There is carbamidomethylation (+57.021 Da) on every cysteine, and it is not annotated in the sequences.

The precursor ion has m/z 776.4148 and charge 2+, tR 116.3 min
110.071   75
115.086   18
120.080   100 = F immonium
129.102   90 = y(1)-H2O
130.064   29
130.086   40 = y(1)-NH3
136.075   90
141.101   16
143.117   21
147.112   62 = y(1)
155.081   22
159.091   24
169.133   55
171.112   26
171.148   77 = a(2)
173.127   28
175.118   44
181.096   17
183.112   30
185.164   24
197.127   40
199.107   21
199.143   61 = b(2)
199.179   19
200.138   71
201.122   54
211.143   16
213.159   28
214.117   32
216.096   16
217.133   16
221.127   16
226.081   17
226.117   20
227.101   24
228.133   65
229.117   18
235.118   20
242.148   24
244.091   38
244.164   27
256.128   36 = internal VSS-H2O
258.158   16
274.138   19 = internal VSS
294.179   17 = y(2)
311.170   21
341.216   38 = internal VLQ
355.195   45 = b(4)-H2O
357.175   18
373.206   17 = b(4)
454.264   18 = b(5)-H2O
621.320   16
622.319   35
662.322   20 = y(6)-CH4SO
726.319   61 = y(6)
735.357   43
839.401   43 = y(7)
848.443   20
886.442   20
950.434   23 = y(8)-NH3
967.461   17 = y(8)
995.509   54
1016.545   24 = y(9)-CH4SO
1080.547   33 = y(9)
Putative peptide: VVSSVLQLGNM(+15.99)NFK [near certain, 99%]
Mods: oxidation on M11 | Chemical formula: C68H114N18O21S | Calculated monoisotopic mass: 1550.8127 Da | Precursor mass error: +1.5 ppm | Bond coverage: 8 of 13 | Protein's organism: Sparus aurata | Residues whose order the peaks leave open: G9-N12

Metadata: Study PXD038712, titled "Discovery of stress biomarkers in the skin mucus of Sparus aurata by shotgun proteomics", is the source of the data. Source organism: Sparus aurata. The enzyme used for digestion was trypsin. Note that the instrument was Q Exactive.